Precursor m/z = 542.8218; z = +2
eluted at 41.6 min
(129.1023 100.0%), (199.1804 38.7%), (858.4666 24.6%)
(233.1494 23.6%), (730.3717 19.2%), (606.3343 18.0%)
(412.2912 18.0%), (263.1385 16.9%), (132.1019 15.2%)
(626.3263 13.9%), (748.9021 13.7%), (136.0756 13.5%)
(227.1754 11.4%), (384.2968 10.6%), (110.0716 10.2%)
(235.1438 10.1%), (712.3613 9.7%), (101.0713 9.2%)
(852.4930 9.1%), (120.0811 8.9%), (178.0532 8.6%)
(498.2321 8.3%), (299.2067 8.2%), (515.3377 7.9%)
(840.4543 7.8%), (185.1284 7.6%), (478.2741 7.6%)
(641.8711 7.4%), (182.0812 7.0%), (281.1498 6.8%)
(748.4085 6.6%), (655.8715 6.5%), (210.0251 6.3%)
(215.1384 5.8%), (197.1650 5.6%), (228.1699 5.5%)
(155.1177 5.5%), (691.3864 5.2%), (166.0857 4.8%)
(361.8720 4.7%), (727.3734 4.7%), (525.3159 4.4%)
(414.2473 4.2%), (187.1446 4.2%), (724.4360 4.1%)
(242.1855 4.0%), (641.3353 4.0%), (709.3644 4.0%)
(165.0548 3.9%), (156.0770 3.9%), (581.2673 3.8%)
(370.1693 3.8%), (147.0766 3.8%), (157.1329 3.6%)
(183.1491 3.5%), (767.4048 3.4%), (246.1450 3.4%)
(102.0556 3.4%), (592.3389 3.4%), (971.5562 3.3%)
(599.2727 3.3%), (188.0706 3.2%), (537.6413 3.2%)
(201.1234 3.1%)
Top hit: IIKPGSGAQTL
Estimated confidence: firm
Modified residues: none; Formula: C48H85N13O15; Monoisotopic mass: 1083.6288 Da; Precursor error: +0.2 ppm; Share of listed intensity explained: 31%; Backbone bonds with an ion: 6 of 10; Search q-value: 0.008; Source protein: Neutral amino acid transporter A (SLC1A4, P43007); Position in protein: 138-148; Taxon: Homo sapiens; Precursor neutral mass: 1083.629 Da; Residues the ladder does not order: P4-A8
Fragment matches:
(129.1023 100.0%) (unassigned), (199.1804 38.7%) (a2), (858.4666 24.6%) (y9)
(233.1494 23.6%) (y2), (730.3717 19.2%) (y8), (606.3343 18.0%) (unassigned)
(412.2912 18.0%) (unassigned), (263.1385 16.9%) (unassigned), (132.1019 15.2%) (y1)
(626.3263 13.9%) (unassigned), (748.9021 13.7%) (unassigned), (136.0756 13.5%) (unassigned)
(227.1754 11.4%) (b2), (384.2968 10.6%) (unassigned), (110.0716 10.2%) (unassigned)
(235.1438 10.1%) (unassigned), (712.3613 9.7%) (y8-H2O), (101.0713 9.2%) (imm Q)
(852.4930 9.1%) (b9), (120.0811 8.9%) (unassigned), (178.0532 8.6%) (unassigned)
(498.2321 8.3%) (int(PGSGAQ)), (299.2067 8.2%) (unassigned), (515.3377 7.9%) (unassigned)
(840.4543 7.8%) (y9-H2O), (185.1284 7.6%) (unassigned), (478.2741 7.6%) (unassigned)
(641.8711 7.4%) (unassigned), (182.0812 7.0%) (unassigned), (281.1498 6.8%) (unassigned)
(748.4085 6.6%) (unassigned), (655.8715 6.5%) (unassigned), (210.0251 6.3%) (unassigned)
(215.1384 5.8%) (y2-H2O), (197.1650 5.6%) (unassigned), (228.1699 5.5%) (unassigned)
(155.1177 5.5%) (unassigned), (691.3864 5.2%) (unassigned), (166.0857 4.8%) (unassigned)
(361.8720 4.7%) (unassigned), (727.3734 4.7%) (unassigned), (525.3159 4.4%) (unassigned)
(414.2473 4.2%) (unassigned), (187.1446 4.2%) (unassigned), (724.4360 4.1%) (b8)
(242.1855 4.0%) (unassigned), (641.3353 4.0%) (unassigned), (709.3644 4.0%) (unassigned)
(165.0548 3.9%) (unassigned), (156.0770 3.9%) (unassigned), (581.2673 3.8%) (unassigned)
(370.1693 3.8%) (int(PGSGA)), (147.0766 3.8%) (unassigned), (157.1329 3.6%) (unassigned)
(183.1491 3.5%) (unassigned), (767.4048 3.4%) (unassigned), (246.1450 3.4%) (unassigned)
(102.0556 3.4%) (unassigned), (592.3389 3.4%) (unassigned), (971.5562 3.3%) (y10)
(599.2727 3.3%) (unassigned), (188.0706 3.2%) (unassigned), (537.6413 3.2%) (unassigned)
(201.1234 3.1%) (unassigned)

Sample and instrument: Material from Homo sapiens was analysed. The sample was digested using chymotrypsin. For these measurements the instrument was Q Exactive Plus and fragmentation was done by HCD.